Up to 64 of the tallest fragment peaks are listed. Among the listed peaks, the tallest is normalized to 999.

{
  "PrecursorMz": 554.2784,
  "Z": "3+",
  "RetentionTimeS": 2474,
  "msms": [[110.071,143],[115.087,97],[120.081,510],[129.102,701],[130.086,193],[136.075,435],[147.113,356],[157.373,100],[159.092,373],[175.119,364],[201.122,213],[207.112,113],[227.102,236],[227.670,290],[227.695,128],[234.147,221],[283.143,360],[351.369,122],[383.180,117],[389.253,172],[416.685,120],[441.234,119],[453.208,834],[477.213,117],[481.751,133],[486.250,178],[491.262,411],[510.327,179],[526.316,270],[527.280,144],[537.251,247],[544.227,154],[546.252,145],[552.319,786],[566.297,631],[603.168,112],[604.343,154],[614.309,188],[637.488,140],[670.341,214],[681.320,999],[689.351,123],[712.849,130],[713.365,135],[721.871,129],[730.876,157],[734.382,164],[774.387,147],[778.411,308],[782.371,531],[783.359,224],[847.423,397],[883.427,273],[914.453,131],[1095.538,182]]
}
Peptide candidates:
1. KIFYPETTDIYDR: very strong
Mods: none
Elemental formula: C77H113N17O24
Precursor error: -0.6 ppm
Bond coverage: 8 of 12
Organism: Homo sapiens
Neutral mass: 1659.813 Da
Termini: one end was not made by the enzyme
Residues whose order the peaks leave open: K1-F3, P5-E6, Y11-D12
Peak labels: imm(F) = 120.08, imm(Y) = 136.08, y1 = 175.12, PE internal = 227.10, y6-NH3++ = 383.18, b3 = 389.25, y3 = 453.21, b8-H2O++ = 481.75, PETTD internal = 544.23, y9-H2O++ = 546.25, b4 = 552.32, y4 = 566.30, y5 = 681.32, b6 = 778.41, y6 = 782.37, y7 = 883.43, b9 = 1095.54

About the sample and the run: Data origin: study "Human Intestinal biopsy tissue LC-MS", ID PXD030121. The material is from Homo sapiens. The sample: material: colon biopsy tissue; clinical group: severe ulcerative colitis; treatment: none (no infliximab history). Enzymatic digestion was performed using trypsin. The instrument in this experiment was Orbitrap Exploris 480; ions were fragmented by HCD.